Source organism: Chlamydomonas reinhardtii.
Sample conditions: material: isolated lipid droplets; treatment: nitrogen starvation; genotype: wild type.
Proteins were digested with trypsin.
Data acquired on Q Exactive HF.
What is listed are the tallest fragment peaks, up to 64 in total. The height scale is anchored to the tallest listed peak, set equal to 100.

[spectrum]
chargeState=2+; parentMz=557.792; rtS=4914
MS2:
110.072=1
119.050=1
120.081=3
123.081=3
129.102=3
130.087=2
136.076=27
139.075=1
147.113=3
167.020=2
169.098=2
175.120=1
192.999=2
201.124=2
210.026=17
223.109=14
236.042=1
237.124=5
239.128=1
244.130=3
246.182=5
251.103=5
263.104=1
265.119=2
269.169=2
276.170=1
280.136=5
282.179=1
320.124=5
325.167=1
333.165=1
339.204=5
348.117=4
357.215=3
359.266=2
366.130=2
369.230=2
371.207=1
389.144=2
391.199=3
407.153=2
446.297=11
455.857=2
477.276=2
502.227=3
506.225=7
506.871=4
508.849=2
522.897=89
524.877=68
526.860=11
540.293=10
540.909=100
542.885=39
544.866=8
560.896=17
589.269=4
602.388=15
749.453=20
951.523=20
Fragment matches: y1 at 147.113, y2 at 246.182, y3 at 359.266, y4 at 446.297, y6 at 602.388, y7 at 749.453, y9 at 951.523, b2 at 251.103, b3 at 366.130, y1-H2O at 129.102, y1-NH3 at 130.087, b3-H2O at 348.117, a2 at 223.109, int(GVS) at 244.130, int(DFG) at 320.124, int(GVSI) at 357.215, int(FGVS) at 391.199, int(SDFG) at 407.153, imm. F at 120.081, imm. Y at 136.076
Matches:
* YSDFGVSIVK - 0.99
Molecular formula: C52H79N11O16
Theoretical neutral mass: 1113.5706 Da
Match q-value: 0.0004
Protein: Uncharacterized protein (CHLRE_12g551350v5, A0A2K3D657)
Position in protein: 42-51
Precursor neutral mass: 1113.569 Da
Stretches of unproven order: G5-V6